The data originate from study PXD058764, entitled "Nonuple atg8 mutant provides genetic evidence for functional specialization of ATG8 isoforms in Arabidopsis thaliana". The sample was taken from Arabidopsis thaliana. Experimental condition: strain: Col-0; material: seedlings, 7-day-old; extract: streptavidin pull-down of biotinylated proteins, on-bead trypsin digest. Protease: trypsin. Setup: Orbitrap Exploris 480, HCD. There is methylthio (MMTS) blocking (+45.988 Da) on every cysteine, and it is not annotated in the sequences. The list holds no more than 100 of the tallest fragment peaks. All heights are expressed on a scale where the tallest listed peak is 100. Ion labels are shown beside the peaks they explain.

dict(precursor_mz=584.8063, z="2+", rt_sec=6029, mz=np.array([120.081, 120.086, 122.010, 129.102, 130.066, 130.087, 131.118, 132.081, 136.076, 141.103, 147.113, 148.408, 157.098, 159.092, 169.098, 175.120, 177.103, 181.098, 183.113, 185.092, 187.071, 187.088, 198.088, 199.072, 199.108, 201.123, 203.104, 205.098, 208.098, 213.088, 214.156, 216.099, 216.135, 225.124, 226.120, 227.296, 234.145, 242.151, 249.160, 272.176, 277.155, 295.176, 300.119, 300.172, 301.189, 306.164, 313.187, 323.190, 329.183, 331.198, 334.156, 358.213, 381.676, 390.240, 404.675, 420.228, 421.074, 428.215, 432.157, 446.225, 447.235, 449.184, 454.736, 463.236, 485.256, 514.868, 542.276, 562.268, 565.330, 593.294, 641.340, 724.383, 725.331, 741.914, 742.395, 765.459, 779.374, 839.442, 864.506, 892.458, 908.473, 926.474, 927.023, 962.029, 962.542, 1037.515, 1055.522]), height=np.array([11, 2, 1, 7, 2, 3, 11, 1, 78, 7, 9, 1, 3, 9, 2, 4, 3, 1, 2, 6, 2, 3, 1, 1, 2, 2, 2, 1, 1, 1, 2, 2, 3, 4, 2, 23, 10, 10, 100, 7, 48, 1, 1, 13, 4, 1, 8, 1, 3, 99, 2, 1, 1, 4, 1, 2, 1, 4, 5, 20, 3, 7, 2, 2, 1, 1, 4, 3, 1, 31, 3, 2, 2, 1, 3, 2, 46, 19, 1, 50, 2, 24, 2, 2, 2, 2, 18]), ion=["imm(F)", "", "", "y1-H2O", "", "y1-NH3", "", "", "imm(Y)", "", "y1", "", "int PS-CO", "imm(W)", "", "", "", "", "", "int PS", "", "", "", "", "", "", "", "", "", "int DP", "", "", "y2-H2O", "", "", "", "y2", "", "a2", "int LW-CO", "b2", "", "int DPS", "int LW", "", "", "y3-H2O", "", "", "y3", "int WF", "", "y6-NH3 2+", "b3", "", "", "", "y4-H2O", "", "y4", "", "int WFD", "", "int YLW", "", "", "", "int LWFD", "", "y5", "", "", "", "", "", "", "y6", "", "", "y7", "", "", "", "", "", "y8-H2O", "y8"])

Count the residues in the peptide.
Length: 9 residues.

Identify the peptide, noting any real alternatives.
IYLWFDPSK
Est. probability: 0.99

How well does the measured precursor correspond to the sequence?
The calculated value is m/z 584.8055, and the resulting error is +1.4 ppm.

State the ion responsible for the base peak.
At m/z 249.160 the ion is a2, which denotes the first 2 residues (IY), charge 1+, minus CO.

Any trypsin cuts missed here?
None were missed.

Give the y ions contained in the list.
y1, y2, y3, y4, y5, y6, y7 and y8.